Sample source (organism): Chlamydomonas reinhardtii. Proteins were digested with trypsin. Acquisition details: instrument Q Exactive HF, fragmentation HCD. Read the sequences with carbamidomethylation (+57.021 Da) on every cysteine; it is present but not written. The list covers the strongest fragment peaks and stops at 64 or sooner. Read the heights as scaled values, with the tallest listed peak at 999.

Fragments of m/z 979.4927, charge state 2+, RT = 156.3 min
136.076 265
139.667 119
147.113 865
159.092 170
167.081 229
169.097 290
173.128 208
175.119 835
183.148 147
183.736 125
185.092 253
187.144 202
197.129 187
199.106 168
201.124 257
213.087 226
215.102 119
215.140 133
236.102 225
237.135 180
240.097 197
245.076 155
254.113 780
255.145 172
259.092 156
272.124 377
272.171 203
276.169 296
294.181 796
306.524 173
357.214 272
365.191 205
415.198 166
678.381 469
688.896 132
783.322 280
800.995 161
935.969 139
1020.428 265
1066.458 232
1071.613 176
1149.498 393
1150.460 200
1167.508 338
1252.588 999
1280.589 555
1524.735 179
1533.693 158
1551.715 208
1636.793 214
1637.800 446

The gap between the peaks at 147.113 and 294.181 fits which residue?
For a gap of 147.068, the match is phenylalanine (F), with residue mass 147.068.

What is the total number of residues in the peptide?
It contains 16 residues.

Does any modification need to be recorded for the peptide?
Modified: yes (cyclisation to pyroglutamate on the N-terminus).

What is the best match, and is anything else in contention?
(pyro)-QQEEREPWTLPSSIFK (confidence 99%)

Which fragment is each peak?
147.113  y1
159.092  imm. W
240.097  b2
254.113  internal PSS-18
272.124  internal PSS
276.169  y2-18
294.181  y2
678.381  y6
783.322  b6
1066.458  b8
1149.498  b9-18
1167.508  b9
1252.588  a10
1280.589  b10
1533.693  b13-18
1551.715  b13

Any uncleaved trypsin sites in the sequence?
1: after R5.

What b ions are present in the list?
b2, b6, b8, b9, b10 and b13.

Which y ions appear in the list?
y1, y2 and y6.